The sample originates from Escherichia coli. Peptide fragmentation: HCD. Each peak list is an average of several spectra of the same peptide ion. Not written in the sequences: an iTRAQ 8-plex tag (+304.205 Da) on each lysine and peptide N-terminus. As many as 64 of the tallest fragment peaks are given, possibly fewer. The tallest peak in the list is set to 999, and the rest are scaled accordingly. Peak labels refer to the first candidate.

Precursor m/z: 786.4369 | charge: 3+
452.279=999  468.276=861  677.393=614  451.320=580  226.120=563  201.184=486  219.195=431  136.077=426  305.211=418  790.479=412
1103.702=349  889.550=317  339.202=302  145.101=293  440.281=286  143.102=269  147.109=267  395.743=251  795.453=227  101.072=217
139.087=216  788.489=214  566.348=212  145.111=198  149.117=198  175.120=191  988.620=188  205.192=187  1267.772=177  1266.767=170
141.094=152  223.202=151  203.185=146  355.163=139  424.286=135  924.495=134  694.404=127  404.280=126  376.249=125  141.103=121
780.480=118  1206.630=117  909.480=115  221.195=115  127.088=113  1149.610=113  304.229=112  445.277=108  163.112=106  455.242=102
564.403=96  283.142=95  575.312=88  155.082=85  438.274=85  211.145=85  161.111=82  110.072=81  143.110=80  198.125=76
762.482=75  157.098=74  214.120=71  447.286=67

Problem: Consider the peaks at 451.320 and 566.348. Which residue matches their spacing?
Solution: The gap equals 115.028 and corresponds to aspartate (D), which has a residue mass of 115.027.

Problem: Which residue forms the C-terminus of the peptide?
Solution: K, that is, lysine.

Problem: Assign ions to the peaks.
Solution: 451.320 is y1, 566.348 is y2, 694.404 is y3, 795.453 is y4, 924.495 is y5, 1149.610 is y7, 575.312 is y7++, 1206.630 is y8, 452.279 is b1, 677.393 is b3, 790.479 is b4, 889.550 is b5, 988.620 is b6, 424.286 is a1, 762.482 is a4, 283.142 is GPQ internal, 339.202 is PQI internal, 355.163 is PQE internal, 438.274 is PQIV internal, 440.281 is QIVV internal, 101.072 is Imm-Q, 136.077 is Imm-Y, 305.211 is intact tag

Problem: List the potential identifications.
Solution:
1. FPQIVVYGPQETQDK (99%)

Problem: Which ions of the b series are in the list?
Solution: b1, b3, b4, b5 and b6.